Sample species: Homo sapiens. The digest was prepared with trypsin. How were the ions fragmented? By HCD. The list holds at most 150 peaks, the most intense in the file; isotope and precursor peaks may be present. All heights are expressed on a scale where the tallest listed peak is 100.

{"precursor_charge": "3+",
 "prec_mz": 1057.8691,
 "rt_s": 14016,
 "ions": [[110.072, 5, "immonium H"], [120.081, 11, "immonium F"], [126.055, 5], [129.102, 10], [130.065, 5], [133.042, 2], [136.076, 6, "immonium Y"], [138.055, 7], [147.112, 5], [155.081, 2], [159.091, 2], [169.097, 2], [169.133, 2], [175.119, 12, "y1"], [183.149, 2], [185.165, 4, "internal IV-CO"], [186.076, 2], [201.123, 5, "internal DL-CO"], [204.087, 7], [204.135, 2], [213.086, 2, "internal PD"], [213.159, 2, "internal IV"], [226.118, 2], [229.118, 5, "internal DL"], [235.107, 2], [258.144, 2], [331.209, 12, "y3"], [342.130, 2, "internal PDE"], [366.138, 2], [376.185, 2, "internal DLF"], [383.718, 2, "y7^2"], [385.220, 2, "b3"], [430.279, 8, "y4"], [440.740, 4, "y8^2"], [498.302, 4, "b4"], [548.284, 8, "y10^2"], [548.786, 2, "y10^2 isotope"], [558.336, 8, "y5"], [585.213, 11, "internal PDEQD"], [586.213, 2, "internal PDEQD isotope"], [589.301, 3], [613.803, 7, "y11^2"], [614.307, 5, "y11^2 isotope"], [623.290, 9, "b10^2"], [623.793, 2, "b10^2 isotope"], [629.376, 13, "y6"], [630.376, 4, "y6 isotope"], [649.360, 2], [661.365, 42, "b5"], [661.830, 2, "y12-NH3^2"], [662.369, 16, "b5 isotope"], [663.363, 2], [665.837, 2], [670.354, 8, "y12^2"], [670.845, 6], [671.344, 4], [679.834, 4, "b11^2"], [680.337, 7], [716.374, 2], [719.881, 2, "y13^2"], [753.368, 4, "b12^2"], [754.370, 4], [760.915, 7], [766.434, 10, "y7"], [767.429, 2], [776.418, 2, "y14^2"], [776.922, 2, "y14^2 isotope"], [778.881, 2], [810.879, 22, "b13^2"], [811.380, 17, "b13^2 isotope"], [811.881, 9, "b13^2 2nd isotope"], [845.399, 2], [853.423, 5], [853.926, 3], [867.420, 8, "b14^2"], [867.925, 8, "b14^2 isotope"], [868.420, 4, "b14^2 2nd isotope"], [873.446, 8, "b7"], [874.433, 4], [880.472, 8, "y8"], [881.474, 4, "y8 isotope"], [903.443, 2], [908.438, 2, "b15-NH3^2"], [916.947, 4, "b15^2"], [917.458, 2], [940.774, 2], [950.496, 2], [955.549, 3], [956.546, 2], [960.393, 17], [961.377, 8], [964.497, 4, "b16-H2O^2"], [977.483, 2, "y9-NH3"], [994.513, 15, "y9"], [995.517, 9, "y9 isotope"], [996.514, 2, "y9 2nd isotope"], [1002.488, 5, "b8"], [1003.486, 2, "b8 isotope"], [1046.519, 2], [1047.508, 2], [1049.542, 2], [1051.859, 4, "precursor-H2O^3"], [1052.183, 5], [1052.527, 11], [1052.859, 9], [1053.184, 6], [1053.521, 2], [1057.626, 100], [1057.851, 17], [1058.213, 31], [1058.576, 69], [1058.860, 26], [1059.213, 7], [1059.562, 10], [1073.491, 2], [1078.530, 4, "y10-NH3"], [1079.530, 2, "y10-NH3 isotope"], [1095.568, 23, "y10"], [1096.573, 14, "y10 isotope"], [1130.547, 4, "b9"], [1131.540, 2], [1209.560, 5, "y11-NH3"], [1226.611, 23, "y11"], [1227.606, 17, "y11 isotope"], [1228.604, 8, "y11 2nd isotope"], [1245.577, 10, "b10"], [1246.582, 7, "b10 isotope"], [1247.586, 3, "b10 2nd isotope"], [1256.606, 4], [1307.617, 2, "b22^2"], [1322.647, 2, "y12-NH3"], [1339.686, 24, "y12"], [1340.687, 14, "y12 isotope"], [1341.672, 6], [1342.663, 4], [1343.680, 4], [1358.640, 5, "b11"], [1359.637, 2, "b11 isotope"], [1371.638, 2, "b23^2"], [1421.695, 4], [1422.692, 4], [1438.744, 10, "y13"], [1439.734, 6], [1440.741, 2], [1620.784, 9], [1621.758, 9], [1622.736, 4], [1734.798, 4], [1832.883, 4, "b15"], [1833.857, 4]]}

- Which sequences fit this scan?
  LRDLYPDEQDLFDIVLMTNNHAQVGVR
Probability: 99%

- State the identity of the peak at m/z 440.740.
  The annotation at m/z 440.740 is y8^2, which stands for the last 8 residues (NHAQVGVR), charge 2+.

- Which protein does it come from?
  Cytosolic 5'-nucleotidase 1B (NT5C1B, Q96P26), residues 366 to 392.

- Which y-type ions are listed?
  y1, y3, y4, y5, y6, y7, y8, y9, y10, y11, y12, y13 and y14.